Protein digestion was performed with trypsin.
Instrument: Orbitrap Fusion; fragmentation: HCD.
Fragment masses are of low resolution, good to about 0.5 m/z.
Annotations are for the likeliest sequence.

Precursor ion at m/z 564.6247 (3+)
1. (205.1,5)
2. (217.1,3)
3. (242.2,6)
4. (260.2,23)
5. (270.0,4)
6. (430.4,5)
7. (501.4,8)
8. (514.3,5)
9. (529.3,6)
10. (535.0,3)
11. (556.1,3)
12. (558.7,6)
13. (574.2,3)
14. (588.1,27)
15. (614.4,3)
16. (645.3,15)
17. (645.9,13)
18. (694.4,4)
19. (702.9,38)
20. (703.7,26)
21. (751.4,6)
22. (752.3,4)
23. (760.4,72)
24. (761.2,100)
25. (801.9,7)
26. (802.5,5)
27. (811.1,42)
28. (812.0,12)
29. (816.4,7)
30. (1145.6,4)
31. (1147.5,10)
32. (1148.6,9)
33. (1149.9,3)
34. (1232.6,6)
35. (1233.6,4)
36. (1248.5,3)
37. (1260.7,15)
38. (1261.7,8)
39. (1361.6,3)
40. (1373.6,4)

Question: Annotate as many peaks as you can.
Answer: y2 +LK at 260.2, y4 +GI at 430.4, y5 +A at 501.4, y6 +L at 614.4, y9++ +QRE at 514.3, y10++ +F at 588.1, y11++ +D at 645.3, y12++ +D at 702.9, y13++ +D at 760.4, y14++ +T at 811.1, y2-H2O at 242.2, y13-H2O++ at 751.4, b3-H2O at 270.0, prec-H2O+++ at 558.7

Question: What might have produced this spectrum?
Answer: ATDDDFQRELAGILK (confident, 99%)

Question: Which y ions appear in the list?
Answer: y2, y4, y5, y6, y9, y10, y11, y12, y13 and y14.

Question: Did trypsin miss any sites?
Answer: 1, on the C-terminal side of R8.